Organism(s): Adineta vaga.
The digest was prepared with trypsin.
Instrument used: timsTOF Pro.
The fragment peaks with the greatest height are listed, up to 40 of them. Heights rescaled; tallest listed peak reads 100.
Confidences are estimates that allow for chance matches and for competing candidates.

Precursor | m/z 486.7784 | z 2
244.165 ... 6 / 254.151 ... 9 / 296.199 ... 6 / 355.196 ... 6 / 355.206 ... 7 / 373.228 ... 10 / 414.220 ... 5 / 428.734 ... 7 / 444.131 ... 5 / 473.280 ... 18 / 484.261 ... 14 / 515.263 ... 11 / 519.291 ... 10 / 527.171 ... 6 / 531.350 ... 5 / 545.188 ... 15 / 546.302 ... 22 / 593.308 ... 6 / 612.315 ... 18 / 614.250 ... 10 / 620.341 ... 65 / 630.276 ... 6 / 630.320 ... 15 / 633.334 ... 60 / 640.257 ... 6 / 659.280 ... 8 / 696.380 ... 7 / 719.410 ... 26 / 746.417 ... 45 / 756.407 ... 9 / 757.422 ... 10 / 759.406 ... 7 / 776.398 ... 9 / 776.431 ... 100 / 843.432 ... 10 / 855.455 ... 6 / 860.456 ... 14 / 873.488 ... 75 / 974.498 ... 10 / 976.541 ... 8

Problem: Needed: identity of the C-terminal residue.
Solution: The residue is lysine (K).

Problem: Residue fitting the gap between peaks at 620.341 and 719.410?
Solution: Spacing 99.069 -> valine (V), residue mass 99.068.

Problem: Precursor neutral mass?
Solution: Result 971.542 Da; calc: (m/z − 1.00728) × 2.

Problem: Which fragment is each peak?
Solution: [(244.165, "y2+ +PK"), (473.280, "y4+ +TQ"), (620.341, "y5+ +F"), (719.410, "y6+ +V"), (776.431, "y7+ +G"), (873.488, "y8+ +P"), (254.151, "b3+ +VPG"), (355.196, "y3-NH3+"), (759.406, "y7-NH3+"), (428.734, "y8-NH3++")]

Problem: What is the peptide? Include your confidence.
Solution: {"VPGVFTQPK": "99%"}

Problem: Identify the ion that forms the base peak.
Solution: The peak at m/z 776.431 belongs to y7+, i.e. the last 7 residues (GVFTQPK), charge 1+.

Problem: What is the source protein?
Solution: non-specific serine/threonine protein kinase (EDS130_LOCUS7710, A0A813X2V2, Adineta ricciae), residues 2113 to 2121 (not unique: other genes encoding it, 14).

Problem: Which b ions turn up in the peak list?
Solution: b3.